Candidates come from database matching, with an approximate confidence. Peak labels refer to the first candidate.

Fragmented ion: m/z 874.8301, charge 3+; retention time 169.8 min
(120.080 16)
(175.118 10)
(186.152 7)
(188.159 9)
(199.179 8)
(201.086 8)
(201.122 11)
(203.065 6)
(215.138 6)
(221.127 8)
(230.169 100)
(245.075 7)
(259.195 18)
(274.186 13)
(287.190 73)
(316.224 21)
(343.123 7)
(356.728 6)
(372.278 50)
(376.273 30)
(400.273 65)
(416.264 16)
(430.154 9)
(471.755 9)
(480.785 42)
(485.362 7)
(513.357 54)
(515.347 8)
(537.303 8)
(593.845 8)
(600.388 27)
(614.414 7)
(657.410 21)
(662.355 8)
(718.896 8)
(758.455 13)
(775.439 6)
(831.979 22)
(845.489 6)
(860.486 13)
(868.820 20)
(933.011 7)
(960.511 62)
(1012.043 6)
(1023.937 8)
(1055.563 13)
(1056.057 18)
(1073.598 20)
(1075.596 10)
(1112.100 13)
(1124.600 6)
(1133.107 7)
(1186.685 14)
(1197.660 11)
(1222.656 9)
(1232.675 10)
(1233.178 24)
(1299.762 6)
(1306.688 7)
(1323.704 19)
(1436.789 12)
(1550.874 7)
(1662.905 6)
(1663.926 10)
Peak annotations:
376.273 → y1
316.224 → y3++
416.264 → y5++
480.785 → y6++
1075.596 → y7
1222.656 → y8
1323.704 → y9
662.355 → y9++
1436.789 → y10
718.896 → y10++
775.439 → y11++
831.979 → y12++
933.011 → y14++
1012.043 → y16++
1055.563 → y17++
1112.100 → y18++
287.190 → b1
400.273 → b2
513.357 → b3
600.388 → b4
657.410 → b5
758.455 → b6
845.489 → b7
960.511 → b8
1073.598 → b9
1186.685 → b10
1299.762 → b11
1662.905 → b14
515.347 → y2-NH3
614.414 → y3-NH3
1306.688 → y9-NH3
259.195 → a1
372.278 → a2
485.362 → a3
868.820 → precursor-H2O+++
201.086 → int. EA
201.122 → int. LS
203.065 → int. SD
215.138 → int. LT
245.075 → int. DE
120.080 → imm(F)
230.169 → whole tag
1056.057 → y17++ isotope
Interpretation: [TMT6plex]-GILSGTSDLLLTFDEAEVRK[TMT6plex]
Certainty: high, 99%
Modifications: a TMT 6/10/11-plex tag on the N-terminus and a TMT 6/10/11-plex tag on K20; Monoisotopic mass: 2621.4682 Da; Error: +0.1 ppm; Intensity explained: 82%; Bond coverage: 17 of 19; Neutral mass: 2621.468 Da; Order not fixed by the main ion series: A16-E17, V18-R19

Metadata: The study covers Mus musculus and Rattus norvegicus. The proteins were cleaved with trypsin. Acquisition instrument: Q Exactive HF.